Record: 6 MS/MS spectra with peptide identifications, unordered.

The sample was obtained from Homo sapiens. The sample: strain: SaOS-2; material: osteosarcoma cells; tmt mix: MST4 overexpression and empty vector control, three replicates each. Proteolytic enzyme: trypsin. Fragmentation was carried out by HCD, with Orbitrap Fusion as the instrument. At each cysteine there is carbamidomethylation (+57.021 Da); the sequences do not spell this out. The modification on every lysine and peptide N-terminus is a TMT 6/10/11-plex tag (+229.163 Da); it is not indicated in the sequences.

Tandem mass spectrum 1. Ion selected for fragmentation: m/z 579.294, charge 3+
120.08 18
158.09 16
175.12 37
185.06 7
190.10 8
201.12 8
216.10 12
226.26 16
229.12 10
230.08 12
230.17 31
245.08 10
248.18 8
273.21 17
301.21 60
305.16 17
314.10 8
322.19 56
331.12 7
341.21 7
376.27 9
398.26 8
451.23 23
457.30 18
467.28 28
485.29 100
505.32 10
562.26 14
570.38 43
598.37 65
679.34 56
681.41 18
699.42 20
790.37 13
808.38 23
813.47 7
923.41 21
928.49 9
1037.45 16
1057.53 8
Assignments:
- y1, 175.12
- y2, 322.19
- y3, 451.23
- y5, 679.34
- y6, 808.38
- y7, 923.41
- y8, 1037.45
- b1, 301.21
- b2, 398.26
- b3, 485.29
- b4, 598.37
- b5, 699.42
- b6, 813.47
- b7, 928.49
- b8, 1057.53
- y1-NH3, 158.09
- y2-NH3, 305.16
- y4-H2O, 562.26
- y6-H2O, 790.37
- b3-H2O, 467.28
- b5-H2O, 681.41
- a1, 273.21
- a3, 457.30
- a4, 570.38
- int SL, 201.12
- int TN, 216.10
- int EV, 229.12
- int ND, 230.08
- int DE, 245.08
- int TND, 331.12
- immonium F, 120.08
- whole tag, 230.17
Candidate: APSLTNDEVEEFR
P(correct): 99%
Cleavages seen: 11 of 12; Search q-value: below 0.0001; Taxon: Homo sapiens

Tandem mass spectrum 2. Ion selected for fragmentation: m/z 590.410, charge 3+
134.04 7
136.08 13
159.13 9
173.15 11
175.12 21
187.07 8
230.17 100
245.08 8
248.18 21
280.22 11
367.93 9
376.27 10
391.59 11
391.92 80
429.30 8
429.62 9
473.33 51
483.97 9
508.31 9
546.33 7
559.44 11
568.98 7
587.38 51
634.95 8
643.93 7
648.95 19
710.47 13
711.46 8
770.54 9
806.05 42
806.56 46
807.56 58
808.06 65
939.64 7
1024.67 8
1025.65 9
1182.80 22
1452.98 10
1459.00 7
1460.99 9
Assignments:
- y1, 376.27
- y2, 473.33
- y7, 1182.80
- b5, 939.64
- b6++, 648.95
- a1, 559.44
- whole tag, 230.17
Candidate: KPAALKPK
P(correct): 90%
Cleavages seen: 4 of 7; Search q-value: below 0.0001; Taxon: Homo sapiens

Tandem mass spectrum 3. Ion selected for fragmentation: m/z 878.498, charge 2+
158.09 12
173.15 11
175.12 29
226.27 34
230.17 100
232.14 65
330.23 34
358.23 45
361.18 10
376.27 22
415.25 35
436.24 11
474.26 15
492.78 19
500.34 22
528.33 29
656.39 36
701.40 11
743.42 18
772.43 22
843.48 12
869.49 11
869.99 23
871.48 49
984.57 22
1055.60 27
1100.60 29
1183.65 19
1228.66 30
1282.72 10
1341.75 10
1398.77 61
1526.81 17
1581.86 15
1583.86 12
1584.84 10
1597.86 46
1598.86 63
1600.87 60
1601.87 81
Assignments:
- y1, 175.12
- y2, 232.14
- y3, 361.18
- y4, 474.26
- y6, 701.40
- y7, 772.43
- y10, 1100.60
- y11, 1228.66
- y12, 1341.75
- y13, 1398.77
- b1, 358.23
- b2, 415.25
- b3, 528.33
- b4, 656.39
- b5, 743.42
- b6, 871.48
- b7, 984.57
- b8, 1055.60
- b9, 1183.65
- b10, 1282.72
- b13, 1581.86
- y1-NH3, 158.09
- a1, 330.23
- a3, 500.34
- a6, 843.48
- p-H2O++, 869.49
- p-NH3++, 869.99
- whole tag, 230.17
Candidate: QGLQSQIAQVLEGR
P(correct): 99%
Cleavages seen: 13 of 13; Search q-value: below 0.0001; Taxon: Homo sapiens

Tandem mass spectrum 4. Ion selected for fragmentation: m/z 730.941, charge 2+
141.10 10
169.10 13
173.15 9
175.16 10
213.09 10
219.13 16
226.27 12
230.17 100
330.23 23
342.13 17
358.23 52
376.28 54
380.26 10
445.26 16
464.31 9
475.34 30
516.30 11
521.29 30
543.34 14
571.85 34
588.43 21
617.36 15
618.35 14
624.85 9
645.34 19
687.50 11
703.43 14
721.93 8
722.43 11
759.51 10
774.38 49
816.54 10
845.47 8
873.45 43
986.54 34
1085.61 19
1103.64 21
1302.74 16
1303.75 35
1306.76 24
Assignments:
- y1, 376.28
- y2, 475.34
- y3, 588.43
- y4, 687.50
- y5, 816.54
- y8, 1103.64
- b1, 358.23
- b2, 445.26
- b3, 516.30
- b4, 645.34
- b5, 774.38
- b6, 873.45
- b7, 986.54
- b8, 1085.61
- a1, 330.23
- p-H2O++, 721.93
- p-NH3++, 722.43
- whole tag, 230.17
Candidate: QSAEEVIVK
P(correct): 99%
Cleavages seen: 8 of 8; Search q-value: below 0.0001; Taxon: Homo sapiens

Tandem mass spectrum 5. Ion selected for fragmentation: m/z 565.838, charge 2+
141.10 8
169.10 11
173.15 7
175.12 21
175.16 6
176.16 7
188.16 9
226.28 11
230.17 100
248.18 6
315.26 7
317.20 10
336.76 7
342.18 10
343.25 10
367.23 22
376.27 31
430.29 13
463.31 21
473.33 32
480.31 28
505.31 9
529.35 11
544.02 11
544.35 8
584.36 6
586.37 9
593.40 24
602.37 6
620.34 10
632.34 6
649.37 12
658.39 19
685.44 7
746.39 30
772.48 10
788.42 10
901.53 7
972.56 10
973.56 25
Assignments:
- y1, 175.12
- y6, 632.34
- y8, 788.42
- b1, 343.25
- b4, 586.37
- b5, 685.44
- b6, 772.48
- y3-NH3, 342.18
- a1, 315.26
- whole tag, 230.17
Candidate: LGVSVSPSR
P(correct): 90%
Cleavages seen: 6 of 8; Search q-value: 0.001; Taxon: Homo sapiens

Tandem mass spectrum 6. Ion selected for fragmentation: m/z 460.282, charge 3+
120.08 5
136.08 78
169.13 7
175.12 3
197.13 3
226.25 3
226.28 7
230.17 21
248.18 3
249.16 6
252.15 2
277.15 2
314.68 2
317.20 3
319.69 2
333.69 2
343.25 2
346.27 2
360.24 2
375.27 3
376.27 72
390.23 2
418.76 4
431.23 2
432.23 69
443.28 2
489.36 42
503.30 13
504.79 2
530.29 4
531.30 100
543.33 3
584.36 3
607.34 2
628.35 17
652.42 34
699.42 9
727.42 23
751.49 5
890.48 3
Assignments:
- y1, 376.27
- y2, 489.36
- y3, 652.42
- y4, 751.49
- b1, 317.20
- b2, 432.23
- b3, 531.30
- b4, 628.35
- b5, 727.42
- b6, 890.48
- a3, 503.30
- a5, 699.42
- int VP-CO, 169.13
- int VP, 197.13
- immonium Y, 136.08
- whole tag, 230.17
Candidate: SDVPVYLK
P(correct): 99%
Cleavages seen: 7 of 7; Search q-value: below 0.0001; Taxon: Homo sapiens